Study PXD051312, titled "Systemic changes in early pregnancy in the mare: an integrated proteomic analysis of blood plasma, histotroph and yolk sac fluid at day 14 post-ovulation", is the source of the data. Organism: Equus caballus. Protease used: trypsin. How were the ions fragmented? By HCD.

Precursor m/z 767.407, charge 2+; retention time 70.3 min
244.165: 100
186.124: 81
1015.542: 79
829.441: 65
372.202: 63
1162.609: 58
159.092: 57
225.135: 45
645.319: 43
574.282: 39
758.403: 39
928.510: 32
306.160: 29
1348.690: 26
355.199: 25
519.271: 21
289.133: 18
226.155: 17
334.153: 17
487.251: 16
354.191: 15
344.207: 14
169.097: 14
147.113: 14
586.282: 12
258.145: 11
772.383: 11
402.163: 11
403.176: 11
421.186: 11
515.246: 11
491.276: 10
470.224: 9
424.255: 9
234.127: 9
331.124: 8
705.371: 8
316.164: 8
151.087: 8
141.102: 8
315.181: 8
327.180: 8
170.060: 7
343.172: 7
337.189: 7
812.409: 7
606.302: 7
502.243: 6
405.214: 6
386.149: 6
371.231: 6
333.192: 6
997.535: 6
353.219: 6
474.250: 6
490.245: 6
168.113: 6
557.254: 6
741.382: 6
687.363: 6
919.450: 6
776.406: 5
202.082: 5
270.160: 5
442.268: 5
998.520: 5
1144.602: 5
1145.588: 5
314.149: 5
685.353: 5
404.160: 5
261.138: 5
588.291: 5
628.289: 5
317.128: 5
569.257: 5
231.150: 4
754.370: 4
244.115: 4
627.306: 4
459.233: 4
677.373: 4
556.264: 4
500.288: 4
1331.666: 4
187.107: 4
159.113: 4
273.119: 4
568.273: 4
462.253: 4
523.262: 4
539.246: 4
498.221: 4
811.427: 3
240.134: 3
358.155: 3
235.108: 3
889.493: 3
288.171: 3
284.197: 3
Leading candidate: GKWFSVALASNEPK (99%)
Modified residues: none
Chemical formula: C71H108N18O20
Intensity explained: 79%
Bonds covered: 11 of 13
Observed mass: 1532.799 Da
Stretches of unproven order: G1-K2, N11-E12
Assigned peaks: y1 (147.113); imm W (159.092); SV-CO internal (159.113); b2-H2O (168.113); b2-NH3 (169.097); b2 (186.124); SV internal (187.107); SN internal (202.082); y2-H2O (226.155); FS internal (235.108); SVA-H2O internal (240.134); y2 (244.165); SVA internal (258.145); ASN internal (273.119); VAL internal (284.197); WF-CO internal (306.160); KW internal (315.181); SNE internal (331.124); WF internal (334.153); a3 (344.207); b3-H2O (354.191); y3-H2O (355.199); SVAL internal (371.231); b3 (372.202); ASNE internal (402.163); WFS-H2O internal (403.176); FSVA internal (405.214); WFS internal (421.186); KWF internal (462.253); y4-NH3 (470.224); y4 (487.251); a4 (491.276); b4-NH3 (502.243); b4 (519.271); y5-NH3 (557.254); y5 (574.282); b5-H2O (588.291); b5 (606.302); y6-H2O (627.306); y6-NH3 (628.289); y6 (645.319); a6 (677.373); b13-H2O²⁺ (685.353); b6-H2O (687.363); b6 (705.371); y7-NH3 (741.382); y7 (758.403); b7 (776.406); y8-H2O (811.427); y8-NH3 (812.409); y8 (829.441); b8 (889.493); y9 (928.510); y10-H2O (997.535); y10-NH3 (998.520); y10 (1015.542); y11-H2O (1144.602); y11-NH3 (1145.588); y11 (1162.609); y12-NH3 (1331.666); y12 (1348.690)